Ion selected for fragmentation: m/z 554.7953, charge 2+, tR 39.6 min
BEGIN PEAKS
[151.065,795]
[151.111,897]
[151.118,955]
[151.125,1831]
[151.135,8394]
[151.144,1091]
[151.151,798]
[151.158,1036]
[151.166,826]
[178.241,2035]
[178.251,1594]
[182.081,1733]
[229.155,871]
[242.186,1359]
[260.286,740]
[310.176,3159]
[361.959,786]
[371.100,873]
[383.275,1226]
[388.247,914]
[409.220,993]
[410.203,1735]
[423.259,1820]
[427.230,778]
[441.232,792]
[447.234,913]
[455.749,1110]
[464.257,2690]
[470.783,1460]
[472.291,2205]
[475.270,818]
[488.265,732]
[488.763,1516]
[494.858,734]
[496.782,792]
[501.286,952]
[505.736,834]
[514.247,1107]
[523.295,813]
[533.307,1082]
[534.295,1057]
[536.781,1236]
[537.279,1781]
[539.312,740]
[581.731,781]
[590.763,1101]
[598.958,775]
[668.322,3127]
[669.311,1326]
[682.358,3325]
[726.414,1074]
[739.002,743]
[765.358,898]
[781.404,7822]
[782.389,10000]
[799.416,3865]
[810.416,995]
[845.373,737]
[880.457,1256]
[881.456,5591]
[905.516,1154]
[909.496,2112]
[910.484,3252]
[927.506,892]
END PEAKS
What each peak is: 182.08 (y1); 310.18 (y2); 423.26 (y3); 682.36 (y5); 810.42 (y6); 881.46 (y7); 441.23 (y7(2+)); 427.23 (b4); 799.42 (b7); 927.51 (b8); 464.26 (b8(2+)); 533.31 (y4-H2O); 534.30 (y4-NH3); 409.22 (b4-H2O); 410.20 (b4-NH3); 668.32 (b6-H2O); 781.40 (b7-H2O); 782.39 (b7-NH3); 909.50 (b8-H2O); 910.48 (b8-NH3); 455.75 (b8-NH3(2+)); 242.19 (internal-LK); 501.29 (internal-MQLK)
Possible sequences:
1) QVAQMQLKY | near certain
Modifications: none
Precursor mass error: +1.2 ppm
Intensity explained: 54%
Bond coverage: 6 of 8
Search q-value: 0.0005
Organism: Homo sapiens
Measured neutral mass: 1107.576 Da

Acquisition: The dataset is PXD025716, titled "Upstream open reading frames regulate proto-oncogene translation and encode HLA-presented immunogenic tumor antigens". This one is from Homo sapiens. Sample conditions: material: CD34-enriched hematopoietic progenitor cells from mobilized blood; clinical group: benign (no hematological malignancy); extract: HLA class I peptides (W6/32 immunoaffinity); method: nano-LC-MS/MS, Orbitrap Fusion Lumos, CID, positive. The peptides were measured without protease digestion. MS/MS fragmentation: CID.